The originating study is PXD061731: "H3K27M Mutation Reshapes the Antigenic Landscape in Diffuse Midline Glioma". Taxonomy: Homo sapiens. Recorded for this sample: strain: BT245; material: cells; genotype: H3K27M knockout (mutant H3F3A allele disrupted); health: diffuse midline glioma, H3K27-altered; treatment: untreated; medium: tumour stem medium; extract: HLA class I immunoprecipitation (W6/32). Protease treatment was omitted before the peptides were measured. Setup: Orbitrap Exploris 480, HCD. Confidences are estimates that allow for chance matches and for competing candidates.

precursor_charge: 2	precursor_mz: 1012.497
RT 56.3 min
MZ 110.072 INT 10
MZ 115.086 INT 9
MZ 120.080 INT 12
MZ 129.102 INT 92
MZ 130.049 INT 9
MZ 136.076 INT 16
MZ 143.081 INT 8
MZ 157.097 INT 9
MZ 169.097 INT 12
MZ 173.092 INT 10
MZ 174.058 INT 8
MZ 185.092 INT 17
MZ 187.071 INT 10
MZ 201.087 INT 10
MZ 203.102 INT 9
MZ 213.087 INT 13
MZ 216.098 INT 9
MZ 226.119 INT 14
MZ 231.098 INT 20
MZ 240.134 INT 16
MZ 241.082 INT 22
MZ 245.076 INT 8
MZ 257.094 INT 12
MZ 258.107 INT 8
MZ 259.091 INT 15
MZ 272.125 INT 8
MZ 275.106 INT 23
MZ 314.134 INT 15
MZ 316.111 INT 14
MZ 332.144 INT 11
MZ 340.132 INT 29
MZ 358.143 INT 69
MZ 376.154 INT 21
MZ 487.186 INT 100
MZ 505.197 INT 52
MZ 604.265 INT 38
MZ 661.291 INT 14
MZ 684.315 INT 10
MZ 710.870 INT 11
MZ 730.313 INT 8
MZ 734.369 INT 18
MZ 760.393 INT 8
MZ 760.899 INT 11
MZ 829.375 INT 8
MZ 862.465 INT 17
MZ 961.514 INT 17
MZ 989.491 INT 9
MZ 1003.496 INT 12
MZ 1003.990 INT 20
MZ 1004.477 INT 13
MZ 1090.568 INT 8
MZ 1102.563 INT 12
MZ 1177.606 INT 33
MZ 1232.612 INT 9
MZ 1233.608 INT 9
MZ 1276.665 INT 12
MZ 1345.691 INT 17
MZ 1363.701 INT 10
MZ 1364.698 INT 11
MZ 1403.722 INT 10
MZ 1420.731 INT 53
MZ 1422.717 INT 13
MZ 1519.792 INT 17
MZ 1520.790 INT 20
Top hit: [Acetyl]-MTTEVGSVSEVKKDSSQLG [almost certain]
PTMs: acetylation on the N-terminus
Calculated mass: 2022.9780 Da
Intensity explained: 71%
Backbone bonds with an ion: 11 of 18
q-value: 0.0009
Protein: Band 4.1-like protein 2 (EPB41L2, O43491)
Position in protein: 1-19
What each peak is: {"int(VG-CO)": 129.10, "int(VG)": 157.10, "b1+": 174.06, "int(TT-H2O)": 185.09, "int(TT)": 203.10, "int(TE-H2O)": 213.09, "int(SQ)": 216.10, "int(TE)": 231.10, "b2-H2O+": 257.09, "b2+": 275.11, "int(TTE-H2O)": 314.13, "int(TTE)": 332.14, "b3-H2O+": 358.14, "b3+": 376.15, "b4-H2O+": 487.19, "b4+": 505.20, "b5+": 604.27, "b6+": 661.29, "y14++": 710.87, "b7-H2O+": 730.31, "y7+": 734.37, "y15++": 760.39, "y15++ iso1": 760.90, "b8-H2O+": 829.38, "y8+": 862.47, "precursor-H2O++": 1003.50, "precursor-NH3++": 1003.99, "y10+": 1090.57, "y11+": 1177.61, "y12+": 1276.67, "y13-H2O+": 1345.69, "y13+": 1363.70, "y13+ iso1": 1364.70, "y14+": 1420.73, "y15+": 1519.79, "y15+ iso1": 1520.79}